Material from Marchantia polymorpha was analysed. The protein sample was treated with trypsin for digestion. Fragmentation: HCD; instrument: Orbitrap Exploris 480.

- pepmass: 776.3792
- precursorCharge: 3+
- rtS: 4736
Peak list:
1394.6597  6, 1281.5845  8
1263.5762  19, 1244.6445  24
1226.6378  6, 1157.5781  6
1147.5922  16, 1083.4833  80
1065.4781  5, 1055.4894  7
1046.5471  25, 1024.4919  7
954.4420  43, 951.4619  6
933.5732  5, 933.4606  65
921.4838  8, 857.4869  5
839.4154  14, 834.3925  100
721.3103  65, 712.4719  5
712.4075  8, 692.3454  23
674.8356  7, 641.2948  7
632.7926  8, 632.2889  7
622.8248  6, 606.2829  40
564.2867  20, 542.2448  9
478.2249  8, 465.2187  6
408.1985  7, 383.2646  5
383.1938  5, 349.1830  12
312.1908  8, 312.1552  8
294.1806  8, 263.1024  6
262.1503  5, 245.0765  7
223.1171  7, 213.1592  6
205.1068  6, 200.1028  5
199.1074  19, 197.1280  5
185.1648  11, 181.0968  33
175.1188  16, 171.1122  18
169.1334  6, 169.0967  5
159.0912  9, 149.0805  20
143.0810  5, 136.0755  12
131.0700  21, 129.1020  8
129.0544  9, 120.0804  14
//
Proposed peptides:
#1 AAGAHGVQFDEPTLVLDQESSR 99%
Formula: C99H155N29O36 | Calculated mass: 2326.1190 Da | Intensity explained: 83% | Bonds covered: 19 of 21 | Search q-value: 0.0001 | Observed mass: 2326.116 Da
Ion assignments: 175.1188 y1, 262.1503 y2, 349.1830 y3, 478.2249 y4, 606.2829 y5, 721.3103 y6, 834.3925 y7, 933.4606 y8, 1046.5471 y9, 1147.5922 y10, 1244.6445 y11, 622.8248 y11++, 143.0810 b2, 200.1028 b3, 408.1985 b5, 465.2187 b6, 564.2867 b7, 692.3454 b8, 839.4154 b9, 954.4420 b10, 1083.4833 b11, 542.2448 b11++, 1281.5845 b13, 641.2948 b13++, 1394.6597 b14, 1226.6378 y11-H2O, 951.4619 y17-H2O++, 1065.4781 b11-H2O, 1263.5762 b13-H2O, 632.2889 b13-H2O++, 1024.4919 b20-H2O++, 1055.4894 a11, 171.1122 int. PT-CO, 181.0968 int. PT-H2O, 185.1648 int. LV-CO, 199.1074 int. PT, 213.1592 int. LV, 245.0765 int. DE, 263.1024 int. FD, 294.1806 int. PTL-H2O, 312.1908 int. PTL, 120.0804 F immonium, 632.7926 b13-H2O++ isotope